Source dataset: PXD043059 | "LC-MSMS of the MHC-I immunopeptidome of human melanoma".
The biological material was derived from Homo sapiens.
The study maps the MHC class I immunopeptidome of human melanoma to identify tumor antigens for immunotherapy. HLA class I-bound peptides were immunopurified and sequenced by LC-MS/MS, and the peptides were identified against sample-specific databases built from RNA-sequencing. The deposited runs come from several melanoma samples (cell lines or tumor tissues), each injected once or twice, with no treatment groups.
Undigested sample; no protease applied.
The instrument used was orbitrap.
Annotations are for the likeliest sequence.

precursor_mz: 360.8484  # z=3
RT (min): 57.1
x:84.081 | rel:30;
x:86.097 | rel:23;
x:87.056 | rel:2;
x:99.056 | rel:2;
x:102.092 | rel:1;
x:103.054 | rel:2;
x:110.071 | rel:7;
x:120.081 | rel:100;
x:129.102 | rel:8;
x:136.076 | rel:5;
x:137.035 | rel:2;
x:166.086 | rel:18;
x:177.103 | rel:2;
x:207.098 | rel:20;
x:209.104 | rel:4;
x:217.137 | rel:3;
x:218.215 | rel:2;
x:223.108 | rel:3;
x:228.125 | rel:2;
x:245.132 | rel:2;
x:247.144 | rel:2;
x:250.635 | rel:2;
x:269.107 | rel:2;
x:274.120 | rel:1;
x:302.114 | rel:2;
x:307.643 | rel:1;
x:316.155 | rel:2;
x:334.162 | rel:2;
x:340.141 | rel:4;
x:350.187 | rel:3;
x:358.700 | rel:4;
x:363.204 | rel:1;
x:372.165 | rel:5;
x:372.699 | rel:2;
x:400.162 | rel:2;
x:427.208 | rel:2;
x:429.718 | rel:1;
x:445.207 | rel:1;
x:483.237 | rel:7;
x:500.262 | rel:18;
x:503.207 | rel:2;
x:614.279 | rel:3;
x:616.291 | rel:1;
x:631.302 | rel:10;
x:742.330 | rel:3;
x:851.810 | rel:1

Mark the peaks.
166.086: y1, 223.108: y2, 363.204: b3, 500.262: b4, 250.635: b4++, 631.302: b5, 316.155: b5++, 372.699: b6++, 429.718: b7++, 483.237: b4-NH3, 614.279: b5-NH3, 307.643: b5-NH3++, 209.104: AH internal, 217.137: MI-CO internal, 245.132: MI internal, 269.107: HM internal, 340.141: AHM internal, 372.165: YAH internal, 503.207: YAHM internal, 84.081: imm K-NH3, 86.097: imm L/I, 87.056: imm N, 110.071: imm H, 120.081: imm F, 136.076: imm Y

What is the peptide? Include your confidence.
KYAHMINGF
ID confidence: near certain

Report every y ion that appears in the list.
y1 and y2.

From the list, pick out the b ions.
b3, b4, b5, b6 and b7.

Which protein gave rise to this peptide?
Adenylosuccinate synthetase isozyme 2 (ADSS2, P30520), residues 347 to 355.